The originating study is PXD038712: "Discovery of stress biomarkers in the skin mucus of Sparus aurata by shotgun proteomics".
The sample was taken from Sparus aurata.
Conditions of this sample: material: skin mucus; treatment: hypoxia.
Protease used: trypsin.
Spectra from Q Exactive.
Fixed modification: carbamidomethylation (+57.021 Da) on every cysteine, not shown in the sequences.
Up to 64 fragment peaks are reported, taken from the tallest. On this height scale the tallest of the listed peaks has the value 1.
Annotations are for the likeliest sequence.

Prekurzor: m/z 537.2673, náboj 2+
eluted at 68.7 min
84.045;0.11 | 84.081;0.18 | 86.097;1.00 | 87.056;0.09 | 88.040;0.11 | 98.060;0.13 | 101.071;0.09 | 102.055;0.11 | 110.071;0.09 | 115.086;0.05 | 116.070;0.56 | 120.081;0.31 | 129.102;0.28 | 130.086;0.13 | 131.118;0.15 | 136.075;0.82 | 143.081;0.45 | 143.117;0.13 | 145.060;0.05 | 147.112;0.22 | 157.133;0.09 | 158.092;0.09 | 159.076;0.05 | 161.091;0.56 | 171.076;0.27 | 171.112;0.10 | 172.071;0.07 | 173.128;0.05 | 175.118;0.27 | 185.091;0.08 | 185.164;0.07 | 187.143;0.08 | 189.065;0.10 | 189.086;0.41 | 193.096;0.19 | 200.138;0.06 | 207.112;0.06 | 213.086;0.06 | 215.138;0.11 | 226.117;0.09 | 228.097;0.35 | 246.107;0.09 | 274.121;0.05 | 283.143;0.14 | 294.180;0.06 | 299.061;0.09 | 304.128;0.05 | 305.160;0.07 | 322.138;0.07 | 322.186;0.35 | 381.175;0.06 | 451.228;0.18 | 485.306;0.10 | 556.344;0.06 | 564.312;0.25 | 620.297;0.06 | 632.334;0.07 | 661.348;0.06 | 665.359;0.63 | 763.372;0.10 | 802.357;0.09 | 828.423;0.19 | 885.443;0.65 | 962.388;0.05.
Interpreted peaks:
y1	175.12
y2	322.19
y3	451.23
y4	564.31
y5	665.36
y6	828.42
y7	885.44
b2	189.09
b3	246.11
y1-NH3	158.09
y2-NH3	305.16
b2-H2O	171.08
b3-H2O	228.10
a2	161.09
internal TG	159.08
internal TL-CO	187.14
internal TL	215.14
internal TGY-H2O	304.13
internal TGY	322.14
immonium E-H2O	84.05
immonium L/I	86.10
immonium E	102.06
immonium F	120.08
immonium Y	136.08
Best match: STGYTLEFR
Posterior probability: 0.99
Also possible: none close
Molecular formula: C48H72N12O16; Monoisotopic mass: 1072.5189 Da; Error: +1.0 ppm; Explained intensity: 60%; Bond coverage: 7 of 8; Protein: Fascin (FSCN1, A0A671WDE7); Observed mass: 1072.520 Da; Residues the ladder does not order: S1-T2